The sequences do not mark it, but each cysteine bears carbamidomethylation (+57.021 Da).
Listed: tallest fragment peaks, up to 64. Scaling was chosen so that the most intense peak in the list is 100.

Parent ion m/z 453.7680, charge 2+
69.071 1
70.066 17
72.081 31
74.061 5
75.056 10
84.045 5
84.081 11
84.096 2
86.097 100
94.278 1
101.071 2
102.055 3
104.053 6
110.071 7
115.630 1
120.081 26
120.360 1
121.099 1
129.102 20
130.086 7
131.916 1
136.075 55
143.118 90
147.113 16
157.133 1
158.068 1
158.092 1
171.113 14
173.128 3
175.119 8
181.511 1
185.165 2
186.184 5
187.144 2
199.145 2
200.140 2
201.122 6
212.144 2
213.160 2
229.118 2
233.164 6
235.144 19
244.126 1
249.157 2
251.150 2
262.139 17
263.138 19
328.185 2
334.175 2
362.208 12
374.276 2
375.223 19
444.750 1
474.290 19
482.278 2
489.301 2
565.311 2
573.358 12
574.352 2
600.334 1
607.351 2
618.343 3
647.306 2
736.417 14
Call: GIYVVLDK
Confidence: near certain
Modifications: none; Chemical formula: C43H71N9O12; Precursor mass error: -0.9 ppm; Intensity explained: 77%; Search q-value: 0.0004
Identified fragments: Imm-V (72.081); Imm-K-NH3 (84.081); Imm-L/I (86.097); y1-H2O (129.102); y1-NH3 (130.086); Imm-Y (136.075); a2 (143.118); y1 (147.113); b2 (171.113); internal-VL-CO (185.165); internal-VV (199.145); internal-LD-CO (201.122); internal-VL (213.160); internal-LD (229.118); internal-YV-CO (235.144); y2-H2O (244.126); y2 (262.139); internal-YV (263.138); internal-VLD (328.185); b3 (334.175); internal-YVV (362.208); y3 (375.223); y4 (474.290); y5 (573.358); y6 (736.417)

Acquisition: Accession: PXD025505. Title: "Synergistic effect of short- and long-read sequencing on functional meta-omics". Recorded for this sample: organism: human gut metagenome; material: feces; clinical group: healthy; extract: protein fraction from sequential DNA/RNA/protein extraction, in-gel tryptic digest. Proteolysis: trypsin. Instrument | Q Exactive HF.